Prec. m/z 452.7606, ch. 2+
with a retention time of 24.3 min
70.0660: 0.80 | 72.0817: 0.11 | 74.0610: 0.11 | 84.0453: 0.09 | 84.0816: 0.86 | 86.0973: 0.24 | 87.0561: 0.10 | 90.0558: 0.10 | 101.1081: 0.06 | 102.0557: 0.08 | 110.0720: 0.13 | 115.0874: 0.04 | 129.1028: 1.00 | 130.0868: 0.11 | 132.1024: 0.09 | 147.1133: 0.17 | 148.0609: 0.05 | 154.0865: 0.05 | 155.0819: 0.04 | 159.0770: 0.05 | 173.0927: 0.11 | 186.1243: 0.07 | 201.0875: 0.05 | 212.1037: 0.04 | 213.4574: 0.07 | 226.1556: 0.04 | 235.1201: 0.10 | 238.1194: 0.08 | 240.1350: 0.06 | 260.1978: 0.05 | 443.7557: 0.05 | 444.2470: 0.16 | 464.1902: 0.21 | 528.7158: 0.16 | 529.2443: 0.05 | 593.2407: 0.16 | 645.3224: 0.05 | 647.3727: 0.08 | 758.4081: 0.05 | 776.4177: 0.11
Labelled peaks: {"y1 +K": 147.1133, "y2 +I": 260.1978, "y6": 647.3727, "y7 +E": 776.4177, "b6": 645.3224, "b7 +I": 758.4081, "y1-H2O": 129.1028, "y1-NH3": 130.0868, "b2-H2O": 240.1350, "a1": 101.1081, "prec-H2O^2": 443.7557, "prec-NH3^2": 444.2470, "Imm-E-H2O": 84.0453, "Imm-K-NH3": 84.0816, "Imm-L/I": 86.0973, "Imm-E": 102.0557}
Top hit: KEDSGKIK, probability 0.50; or KENTATLK, probability 0.50
Different peptides fit this precursor.
Observed mass: 903.507 Da

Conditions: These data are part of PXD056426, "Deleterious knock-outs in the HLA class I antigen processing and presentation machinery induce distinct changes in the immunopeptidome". Species: Homo sapiens. Sample conditions: strain: HAP1; material: cultured cells; extract: HLA class I immunopeptides (W6/32 immunoprecipitation). The peptides went into the measurement without being digested by a protease. Acquisition: HCD on Q Exactive HF.